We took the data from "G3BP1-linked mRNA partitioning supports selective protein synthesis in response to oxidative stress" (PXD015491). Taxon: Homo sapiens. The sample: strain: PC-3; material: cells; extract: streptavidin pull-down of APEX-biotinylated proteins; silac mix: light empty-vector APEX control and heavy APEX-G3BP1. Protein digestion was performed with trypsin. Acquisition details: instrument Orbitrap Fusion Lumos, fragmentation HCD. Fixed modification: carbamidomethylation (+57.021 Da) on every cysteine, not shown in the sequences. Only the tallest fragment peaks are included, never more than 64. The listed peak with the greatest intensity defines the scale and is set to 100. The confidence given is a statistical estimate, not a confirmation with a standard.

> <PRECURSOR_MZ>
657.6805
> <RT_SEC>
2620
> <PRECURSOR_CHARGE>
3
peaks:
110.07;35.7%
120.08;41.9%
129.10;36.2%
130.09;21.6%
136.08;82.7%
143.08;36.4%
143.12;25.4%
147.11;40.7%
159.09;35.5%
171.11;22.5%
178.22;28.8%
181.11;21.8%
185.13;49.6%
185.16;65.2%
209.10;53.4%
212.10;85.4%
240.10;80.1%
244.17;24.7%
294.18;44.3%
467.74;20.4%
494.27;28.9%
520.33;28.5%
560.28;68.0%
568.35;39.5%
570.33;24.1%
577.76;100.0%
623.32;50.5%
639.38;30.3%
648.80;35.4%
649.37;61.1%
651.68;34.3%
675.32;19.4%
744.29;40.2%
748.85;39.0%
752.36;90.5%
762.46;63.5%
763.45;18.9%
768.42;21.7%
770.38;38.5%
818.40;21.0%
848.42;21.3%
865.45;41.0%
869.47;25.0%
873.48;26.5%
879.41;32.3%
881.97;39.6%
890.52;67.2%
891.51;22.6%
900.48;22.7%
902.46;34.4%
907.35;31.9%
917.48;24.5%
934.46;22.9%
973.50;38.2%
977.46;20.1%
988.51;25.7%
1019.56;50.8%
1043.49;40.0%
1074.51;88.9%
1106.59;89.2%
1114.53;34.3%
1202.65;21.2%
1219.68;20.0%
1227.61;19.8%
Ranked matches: {"HATALEELSEQLEQAK(+8.01)R(+10.01)": "99%"}
Matched intensity: 36%
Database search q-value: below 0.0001
Measured neutral mass: 1970.020 Da
Residues whose order the peaks leave open: T3-L5, Q14-K16
Identified fragments: 185.13 y1, 520.33 y4, 649.37 y5, 762.46 y6, 890.52 y7, 1019.56 y8, 1106.59 y9, 1219.68 y10, 881.97 y15++, 917.48 y16++, 209.10 b2, 494.27 b5, 623.32 b6, 752.36 b7, 865.45 b8, 1202.65 y10-NH3, 934.46 b9-H2O, 467.74 b9-H2O++, 181.11 a2, 651.68 p-H2O+++, 110.07 H immonium